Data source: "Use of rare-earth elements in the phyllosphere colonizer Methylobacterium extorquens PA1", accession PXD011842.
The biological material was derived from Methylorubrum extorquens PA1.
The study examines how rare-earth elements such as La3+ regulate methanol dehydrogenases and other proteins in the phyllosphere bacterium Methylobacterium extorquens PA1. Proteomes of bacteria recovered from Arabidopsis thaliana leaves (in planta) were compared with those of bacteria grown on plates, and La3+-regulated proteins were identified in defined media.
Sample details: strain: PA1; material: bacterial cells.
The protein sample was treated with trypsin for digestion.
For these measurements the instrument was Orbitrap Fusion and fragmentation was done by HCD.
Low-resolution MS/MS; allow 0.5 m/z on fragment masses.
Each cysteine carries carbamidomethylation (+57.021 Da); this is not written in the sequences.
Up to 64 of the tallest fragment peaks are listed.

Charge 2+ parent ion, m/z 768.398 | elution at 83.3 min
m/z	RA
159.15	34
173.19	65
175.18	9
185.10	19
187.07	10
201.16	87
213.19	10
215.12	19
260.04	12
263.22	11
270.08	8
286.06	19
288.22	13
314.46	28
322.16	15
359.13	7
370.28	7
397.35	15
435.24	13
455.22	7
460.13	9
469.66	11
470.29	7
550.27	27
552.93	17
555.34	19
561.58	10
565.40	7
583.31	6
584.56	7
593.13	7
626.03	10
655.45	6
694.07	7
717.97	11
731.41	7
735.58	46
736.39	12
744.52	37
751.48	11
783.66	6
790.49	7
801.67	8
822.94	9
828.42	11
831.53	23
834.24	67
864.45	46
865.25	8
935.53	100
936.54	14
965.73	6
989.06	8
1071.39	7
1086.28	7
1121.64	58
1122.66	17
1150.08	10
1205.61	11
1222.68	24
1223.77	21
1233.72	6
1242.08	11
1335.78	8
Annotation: 175.18 = y1 +R, 322.16 = y2 +F, 435.24 = y3 +I, 550.27 = y4 +D, 735.58 = y6 +NA, 864.45 = y7 +E, 935.53 = y8 +A, 1121.64 = y9 +W, 561.58 = y9++, 1222.68 = y10 +T, 1335.78 = y11 +I, 717.97 = y12++ +V, 201.16 = b2 +TV, 314.46 = b3 +I, 801.67 = b7, 1205.61 = y10-NH3, 397.35 = b4-H2O, 583.31 = b5-H2O, 655.45 = b6-NH3, 783.66 = b7-H2O, 173.19 = a2, 159.15 = immonium W, 736.39 = y6 M+1, 865.25 = y7 M+1, 936.54 = y8 M+1, 1122.66 = y9 M+1, 1223.77 = y10 M+1
Interpretation: TVITWAENADIFR (confident, 99%)
Modifications: none
Chemical formula: C70H106N18O21
Share of listed intensity explained: 60%
Cleavages seen: 11 of 12
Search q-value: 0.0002
Taxon: Methylorubrum extorquens
Measured neutral mass: 1534.781 Da
Order not shown by the fragments: N8-A9